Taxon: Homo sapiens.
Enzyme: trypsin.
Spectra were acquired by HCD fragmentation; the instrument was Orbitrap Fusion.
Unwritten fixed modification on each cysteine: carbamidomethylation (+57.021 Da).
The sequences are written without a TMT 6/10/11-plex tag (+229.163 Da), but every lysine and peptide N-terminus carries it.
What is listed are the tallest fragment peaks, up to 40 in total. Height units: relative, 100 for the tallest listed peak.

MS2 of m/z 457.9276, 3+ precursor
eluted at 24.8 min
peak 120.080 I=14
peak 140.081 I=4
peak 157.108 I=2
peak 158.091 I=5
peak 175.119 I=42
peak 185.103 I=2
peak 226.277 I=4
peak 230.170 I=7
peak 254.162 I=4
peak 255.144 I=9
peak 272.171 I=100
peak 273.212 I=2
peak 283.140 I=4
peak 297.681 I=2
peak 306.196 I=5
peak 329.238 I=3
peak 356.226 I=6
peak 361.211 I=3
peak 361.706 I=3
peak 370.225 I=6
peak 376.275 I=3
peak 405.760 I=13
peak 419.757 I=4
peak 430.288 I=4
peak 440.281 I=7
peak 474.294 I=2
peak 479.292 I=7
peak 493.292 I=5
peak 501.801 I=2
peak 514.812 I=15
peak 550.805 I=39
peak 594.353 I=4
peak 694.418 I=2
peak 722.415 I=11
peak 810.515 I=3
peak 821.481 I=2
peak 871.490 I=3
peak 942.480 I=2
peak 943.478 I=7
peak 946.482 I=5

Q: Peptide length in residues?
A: 10 residues in total.

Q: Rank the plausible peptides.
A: ARPGQVFDPR
Est. probability: 99%

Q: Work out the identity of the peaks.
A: immonium F at 120.080; y1-H2O at 157.108; y1-NH3 at 158.091; y1 at 175.119; cleaved tag at 230.170; y2-H2O at 254.162; y2-NH3 at 255.144; y2 at 272.171; a1 at 273.212; int. PGQ at 283.140; b4-NH3²⁺ at 297.681; b4²⁺ at 306.196; b5-NH3²⁺ at 361.706; b5²⁺ at 370.225; b6²⁺ at 419.757; b2-NH3 at 440.281; b7²⁺ at 493.292; b8²⁺ at 550.805; b4-NH3 at 594.353; b5-NH3 at 722.415; b6-NH3 at 821.481

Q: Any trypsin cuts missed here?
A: None.